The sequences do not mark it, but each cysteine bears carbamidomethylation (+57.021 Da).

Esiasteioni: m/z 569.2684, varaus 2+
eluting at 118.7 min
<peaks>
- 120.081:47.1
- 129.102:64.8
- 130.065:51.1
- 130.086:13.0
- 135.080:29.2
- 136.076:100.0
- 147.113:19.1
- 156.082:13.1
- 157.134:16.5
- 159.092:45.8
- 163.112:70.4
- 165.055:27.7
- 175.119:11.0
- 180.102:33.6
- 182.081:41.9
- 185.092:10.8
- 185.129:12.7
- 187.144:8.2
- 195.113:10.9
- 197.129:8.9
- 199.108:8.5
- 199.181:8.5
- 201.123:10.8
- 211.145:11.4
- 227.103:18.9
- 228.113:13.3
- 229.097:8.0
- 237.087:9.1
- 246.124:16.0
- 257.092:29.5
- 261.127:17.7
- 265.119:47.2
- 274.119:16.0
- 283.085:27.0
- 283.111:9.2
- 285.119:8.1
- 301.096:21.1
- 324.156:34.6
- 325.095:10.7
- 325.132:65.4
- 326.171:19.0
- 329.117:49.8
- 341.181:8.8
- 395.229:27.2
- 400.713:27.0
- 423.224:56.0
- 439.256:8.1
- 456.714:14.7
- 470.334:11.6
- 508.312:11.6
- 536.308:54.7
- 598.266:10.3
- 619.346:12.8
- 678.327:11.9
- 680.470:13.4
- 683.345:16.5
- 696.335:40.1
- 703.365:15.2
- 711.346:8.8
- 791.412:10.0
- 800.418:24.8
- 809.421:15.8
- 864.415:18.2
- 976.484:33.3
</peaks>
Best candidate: WSPPEVLM[Oxidation]Y (confidence 0.99)
Mods: oxidation on M8
Chemical formula: C54H76N10O15S
Monoisotopic mass: 1136.5212 Da
Precursor mass error: +0.9 ppm
Taxon: Homo sapiens
Measured neutral mass: 1136.522 Da
Cleavage: one end was not made by the enzyme
Annotation: 136.08 imm Y | 159.09 imm W | 182.08 y1 | 246.12 a2 | 265.12 y2-CH4SO | 274.12 b2 | 324.16 internal-PPE | 326.17 internal-PEV | 329.12 y2 | 423.22 internal-PPEV | 439.26 internal-PEVL | 536.31 internal-PPEVL | 678.33 b6-H2O | 683.35 internal-PPEVLM[Oxidation] | 696.34 b6 | 703.37 y6-CH4SO | 791.41 b7-H2O | 800.42 y7-CH4SO | 809.42 b7 | 864.42 y7

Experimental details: Sample source (organism): Homo sapiens. Sample conditions: strain: MOLM-14; material: cells; genotype: NRAS G12C; extract: multiplexed kinase inhibitor bead enrichment. Proteins were proteolysed with trypsin. Acquisition: HCD on Q Exactive HF.